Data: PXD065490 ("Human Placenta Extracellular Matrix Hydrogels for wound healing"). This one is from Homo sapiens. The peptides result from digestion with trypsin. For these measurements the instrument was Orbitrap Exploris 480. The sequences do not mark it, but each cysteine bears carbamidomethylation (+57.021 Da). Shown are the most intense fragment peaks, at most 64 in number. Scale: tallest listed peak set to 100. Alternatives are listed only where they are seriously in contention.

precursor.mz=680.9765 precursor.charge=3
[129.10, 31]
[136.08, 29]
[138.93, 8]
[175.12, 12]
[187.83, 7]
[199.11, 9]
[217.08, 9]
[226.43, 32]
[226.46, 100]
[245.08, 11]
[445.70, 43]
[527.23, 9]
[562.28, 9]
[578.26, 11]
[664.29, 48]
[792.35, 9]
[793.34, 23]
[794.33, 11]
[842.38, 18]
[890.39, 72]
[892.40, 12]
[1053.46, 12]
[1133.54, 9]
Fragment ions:
mz,ion
175.12,y1+
664.29,y6+
793.34,y7+
890.39,y8+
445.70,y8++
1053.46,y9+
527.23,y9++
842.38,y14++
245.08,b2+
578.26,b5-H2O+
1133.54,b9-H2O+
217.08,a2+
136.08,immonium Y
Possible peptides:
- EDITHTYKYPEGSSEER: fairly confident
Modifications: none | Theoretical neutral mass: 2039.9072 Da | Precursor mass error: +0.2 ppm | Residues whose order the peaks leave open: E1-D2, T4-K8, G12-E16